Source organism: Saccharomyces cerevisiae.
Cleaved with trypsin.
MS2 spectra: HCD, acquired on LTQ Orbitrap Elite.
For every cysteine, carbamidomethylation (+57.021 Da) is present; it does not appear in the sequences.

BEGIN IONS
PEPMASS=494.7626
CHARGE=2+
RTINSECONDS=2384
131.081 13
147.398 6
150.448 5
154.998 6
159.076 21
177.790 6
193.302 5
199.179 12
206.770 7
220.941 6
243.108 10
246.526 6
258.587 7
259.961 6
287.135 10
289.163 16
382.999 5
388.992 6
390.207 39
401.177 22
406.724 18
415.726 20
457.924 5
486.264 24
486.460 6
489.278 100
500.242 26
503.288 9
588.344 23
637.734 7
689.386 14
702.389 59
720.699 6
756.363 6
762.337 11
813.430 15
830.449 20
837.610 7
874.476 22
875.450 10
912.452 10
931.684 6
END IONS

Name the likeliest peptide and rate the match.
1. SAQNVVTGGR (0.99)

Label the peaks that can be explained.
y(5) (489.278); y(7) (702.389); y(4) (390.207); b(5) (500.242); y(6) (588.344); b(4) (401.177); b(2) (159.076); y(8) (830.449); y(8)++ (415.726); y(8)-H2O++ (406.724); y(3) (289.163); y(8)-NH3 (813.430); a(2) (131.081); b(3) (287.135); internal QN (243.108)

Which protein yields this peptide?
Probable electron transfer flavoprotein subunit alpha, mitochondrial (AIM45, Q12480), residues 223 to 232.

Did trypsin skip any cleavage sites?
No missed cleavages.